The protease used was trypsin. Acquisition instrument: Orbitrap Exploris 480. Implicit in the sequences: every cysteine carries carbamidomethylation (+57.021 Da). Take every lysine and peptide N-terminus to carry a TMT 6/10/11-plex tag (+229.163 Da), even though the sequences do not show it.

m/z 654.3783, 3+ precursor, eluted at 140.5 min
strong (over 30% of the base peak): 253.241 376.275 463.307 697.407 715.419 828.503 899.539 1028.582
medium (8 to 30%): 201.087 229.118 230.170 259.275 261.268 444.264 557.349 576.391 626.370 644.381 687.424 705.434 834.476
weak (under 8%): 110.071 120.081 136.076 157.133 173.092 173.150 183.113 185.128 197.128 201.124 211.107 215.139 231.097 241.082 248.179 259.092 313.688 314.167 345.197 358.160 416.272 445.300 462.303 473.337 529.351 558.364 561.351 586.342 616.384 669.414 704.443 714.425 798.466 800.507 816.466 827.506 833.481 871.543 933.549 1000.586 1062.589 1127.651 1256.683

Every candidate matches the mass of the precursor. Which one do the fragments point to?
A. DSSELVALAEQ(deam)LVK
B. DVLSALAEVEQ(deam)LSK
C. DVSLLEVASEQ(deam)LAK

B fits best.

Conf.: almost certain, 99%
Fragment assignments:
157.13 → int. AL-CO
173.09 → int. AE-CO
183.11 → int. LS-H2O
185.13 → int. AL
201.09 → int. AE
201.12 → int. LS
211.11 → int. EV-H2O
229.12 → int. EV
230.17 → intact tag
231.10 → int. EQ(deam)-CO
241.08 → int. EQ(deam)-H2O
259.09 → int. EQ(deam)
345.20 → b1
358.16 → int. EVE
376.28 → y1
416.27 → a2
444.26 → b2
445.30 → y2-H2O
463.31 → y2
529.35 → a3
557.35 → b3
576.39 → y3
616.38 → a4
626.37 → b4-H2O
644.38 → b4
687.42 → y4-H2O
697.41 → b5-H2O
705.43 → y4
715.42 → b5
800.51 → a6
816.47 → y5-H2O
828.50 → b6
834.48 → y5
871.54 → a7
899.54 → b7
933.55 → y6
1000.59 → a8
1028.58 → b8
1062.59 → y7
1127.65 → b9
1256.68 → b10